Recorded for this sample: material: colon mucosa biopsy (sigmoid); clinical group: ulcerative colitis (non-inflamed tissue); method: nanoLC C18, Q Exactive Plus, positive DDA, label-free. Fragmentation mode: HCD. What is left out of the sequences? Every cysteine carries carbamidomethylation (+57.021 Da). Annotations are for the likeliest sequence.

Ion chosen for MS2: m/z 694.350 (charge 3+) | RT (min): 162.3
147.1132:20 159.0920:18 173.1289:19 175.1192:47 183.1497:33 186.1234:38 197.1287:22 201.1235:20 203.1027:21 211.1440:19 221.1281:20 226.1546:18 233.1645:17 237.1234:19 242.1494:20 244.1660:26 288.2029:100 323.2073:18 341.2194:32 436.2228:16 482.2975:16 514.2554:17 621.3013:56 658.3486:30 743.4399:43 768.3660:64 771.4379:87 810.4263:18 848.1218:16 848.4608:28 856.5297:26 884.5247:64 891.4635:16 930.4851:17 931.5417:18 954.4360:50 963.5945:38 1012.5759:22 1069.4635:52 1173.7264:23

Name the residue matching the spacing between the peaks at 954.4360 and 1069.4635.
The distance between the peaks is 115.0275, which fits the residue mass of aspartate (D), 115.0269.

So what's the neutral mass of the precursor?
Take the m/z, subtract 1.00728, multiply what remains by 3, and you get 2080.028 Da.

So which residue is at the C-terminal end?
Arginine, R.

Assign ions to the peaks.
175.12	y1 +R
288.20	y2 +L
621.30	y5 +SMD
768.37	y6 +F
954.44	y8 +GE
1069.46	y9 +D
658.35	b6
771.44	b7 +L
884.52	b8 +L
1012.58	b9 +Q
743.44	a7
856.53	a8
173.13	int. SL-CO
201.12	int. SL
242.15	int. LQ

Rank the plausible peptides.
SVIRDSLLQDGEFSMDLR
Certainty: confident

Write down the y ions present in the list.
y1, y2, y5, y6, y8 and y9.

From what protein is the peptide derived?
Profilin-1 (PFN1, P07737), residues 72 to 89.

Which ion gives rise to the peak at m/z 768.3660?
The m/z 768.3660 peak is y6, meaning the last 6 residues (FSMDLR), charge 1+.

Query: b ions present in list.
b6, b7, b8 and b9.